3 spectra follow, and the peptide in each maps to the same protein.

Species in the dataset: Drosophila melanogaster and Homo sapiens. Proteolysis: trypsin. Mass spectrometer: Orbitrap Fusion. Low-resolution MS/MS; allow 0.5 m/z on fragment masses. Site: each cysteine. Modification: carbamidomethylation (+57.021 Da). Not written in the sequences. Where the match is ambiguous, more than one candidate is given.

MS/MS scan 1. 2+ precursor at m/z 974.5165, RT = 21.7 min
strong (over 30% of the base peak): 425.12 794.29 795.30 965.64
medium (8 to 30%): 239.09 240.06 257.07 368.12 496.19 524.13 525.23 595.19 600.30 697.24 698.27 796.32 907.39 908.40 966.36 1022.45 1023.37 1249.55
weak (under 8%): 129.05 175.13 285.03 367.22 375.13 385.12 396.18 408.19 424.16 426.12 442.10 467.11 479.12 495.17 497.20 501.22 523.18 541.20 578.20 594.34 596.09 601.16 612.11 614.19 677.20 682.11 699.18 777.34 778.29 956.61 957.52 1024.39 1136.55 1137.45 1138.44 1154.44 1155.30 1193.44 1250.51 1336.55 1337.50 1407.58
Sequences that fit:
#1 QQQGVASGGLDLPPPQTVR 99%
Annotated peaks:
  794.29 y7
  965.64 prec-H2O++
  795.30 y7 13C
  425.12 b4-NH3
  907.39 y8
  697.24 y6
  524.13 b5-NH3
  966.36 prec-NH3++
  368.12 b3-NH3
  600.30 y5
  1023.37 b11-H2O
  257.07 b2
  595.19 b6-NH3
  1022.45 y9
  240.06 b2-NH3
  1249.55 y12
  239.09 b2-H2O
  698.27 y6 13C
  525.23 b5-NH3 13C
  367.22 b3-H2O
  523.18 b5-H2O
  175.13 y1
  1136.55 b12-H2O
  777.34 y7-NH3
  426.12 b4-NH3 13C
  375.13 y3
  385.12 b3
  541.20 b5
  1407.58 y14
  424.16 b4-H2O
  1154.44 b12
  682.11 b7-NH3
  442.10 b4
  1250.51 y12 13C
  778.29 y7-NH3 13C
  594.34 b6-H2O
  612.11 b6
  601.16 y5 13C
  1155.30 b12 13C
  1336.55 y13

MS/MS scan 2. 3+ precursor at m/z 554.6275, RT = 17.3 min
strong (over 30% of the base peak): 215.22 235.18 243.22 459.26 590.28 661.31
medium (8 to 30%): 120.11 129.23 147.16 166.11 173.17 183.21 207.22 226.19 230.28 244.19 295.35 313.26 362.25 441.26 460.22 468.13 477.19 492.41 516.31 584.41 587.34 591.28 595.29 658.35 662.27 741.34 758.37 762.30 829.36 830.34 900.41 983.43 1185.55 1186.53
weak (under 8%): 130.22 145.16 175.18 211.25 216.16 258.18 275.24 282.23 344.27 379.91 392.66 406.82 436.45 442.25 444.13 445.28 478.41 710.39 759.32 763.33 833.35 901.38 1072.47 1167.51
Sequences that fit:
#1 LEPHPLAAATAMPSQK 99%
Annotated peaks:
  459.26 y4
  215.22 a2
  590.28 y5
  661.31 y6
  243.22 b2
  762.30 y7
  829.36 b8
  460.22 y4 13C
  1185.55 y12
  900.41 b9
  758.37 b7 or b15++
  830.34 b8 13C
  441.26 y4-H2O
  362.25 y3
  584.41 y12-H2O++
  230.28 y4++ or b4-H2O++
  492.41 b10-H2O++
  477.19 b4
  591.28 y5 13C
  147.16 y1
  662.27 y6 13C
  1186.53 y12 13C
  833.35 y8
  258.18 y2-NH3
  275.24 y2
  1167.51 y12-H2O
  901.38 b9 13C
  1072.47 b11
  763.33 y7 13C
  379.91 b7++
  710.39 y14++

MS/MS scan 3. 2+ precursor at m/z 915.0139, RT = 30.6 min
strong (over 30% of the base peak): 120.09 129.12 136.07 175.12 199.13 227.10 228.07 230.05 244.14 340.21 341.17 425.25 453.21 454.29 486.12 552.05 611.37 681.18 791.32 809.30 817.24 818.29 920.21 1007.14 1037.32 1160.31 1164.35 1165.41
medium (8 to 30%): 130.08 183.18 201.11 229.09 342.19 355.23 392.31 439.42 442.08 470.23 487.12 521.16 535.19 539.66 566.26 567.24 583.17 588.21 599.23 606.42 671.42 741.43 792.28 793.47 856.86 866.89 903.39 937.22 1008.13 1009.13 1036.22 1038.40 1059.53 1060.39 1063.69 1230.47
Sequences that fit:
#1 ILLLLVQVQQCEGSTK 99%
Annotated peaks:
  340.21 b3
  453.21 b4
  227.10 b2
  1164.35 y10
  199.13 a2
  1165.41 y10 13C
  809.30 y7
  425.25 a4
  129.12 y1-H2O
  681.18 y6
  521.16 y5
  566.26 b5
  937.22 y8
  793.47 b7
  583.17 y10++

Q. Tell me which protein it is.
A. Mesoderm-expressed 2, isoform B (Mes2, Q9VNP3, Drosophila melanogaster).

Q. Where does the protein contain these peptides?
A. LEPHPLAAATAMPSQK (33-48), QQQGVASGGLDLPPPQTVR (374-392), ILLLLVQVQQCEGSTK (422-437).

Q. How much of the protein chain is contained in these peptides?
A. Out of 437 residues, 51; that is 12%.